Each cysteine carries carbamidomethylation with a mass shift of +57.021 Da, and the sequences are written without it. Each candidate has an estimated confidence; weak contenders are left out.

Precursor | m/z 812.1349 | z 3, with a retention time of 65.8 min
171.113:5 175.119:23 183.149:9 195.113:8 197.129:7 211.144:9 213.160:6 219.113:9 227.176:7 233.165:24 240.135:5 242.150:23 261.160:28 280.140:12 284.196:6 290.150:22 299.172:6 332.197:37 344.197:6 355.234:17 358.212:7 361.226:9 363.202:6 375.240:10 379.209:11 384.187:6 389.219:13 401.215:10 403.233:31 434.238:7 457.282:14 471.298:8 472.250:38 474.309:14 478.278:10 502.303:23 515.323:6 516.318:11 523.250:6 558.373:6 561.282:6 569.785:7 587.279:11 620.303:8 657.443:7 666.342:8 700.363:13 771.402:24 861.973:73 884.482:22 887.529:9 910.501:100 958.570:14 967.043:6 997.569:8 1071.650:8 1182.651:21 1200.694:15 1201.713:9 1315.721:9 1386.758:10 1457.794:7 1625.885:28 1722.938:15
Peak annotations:
mz,ion
175.119,y1
558.373,y5
657.443,y6
887.529,y8
958.570,y9
1071.650,y10
1200.694,y11
1315.721,y12
1386.758,y13
1457.794,y14
1625.885,y16
1722.938,y17
861.973,y17 2+
910.501,y18 2+
967.043,y19 2+
261.160,b2
332.197,b3
403.233,b4
502.303,b5
233.165,a2
375.240,a4
474.309,a5
171.113,internal AV
183.149,internal LP-CO
195.113,internal PP
211.144,internal LP
213.160,internal VL
219.113,internal FA
240.135,internal PAA
242.150,internal AAV
284.196,internal AVL
290.150,internal FAA
355.234,internal AAVL
363.202,internal PPPA
389.219,internal FAAV
434.238,internal PPPAA
523.250,internal PPAAAD
Peptide: LFAAVLPPPAAADELATEVAALKR
Confidence in the match: 90%
Mods: none | Calculated monoisotopic mass: 2433.3631 Da | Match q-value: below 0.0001 | Residues whose order the peaks leave open: L1-F2, P9-A10, T17-E18, A20-K23

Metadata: This sample is of Streptomyces peucetius subsp. caesius origin. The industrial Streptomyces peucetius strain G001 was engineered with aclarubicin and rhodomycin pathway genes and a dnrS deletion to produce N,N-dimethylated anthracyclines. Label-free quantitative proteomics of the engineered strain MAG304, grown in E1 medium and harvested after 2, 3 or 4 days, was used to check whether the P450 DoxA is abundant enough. Enzyme: trypsin. Recorded with HCD fragmentation (instrument: Q Exactive HF).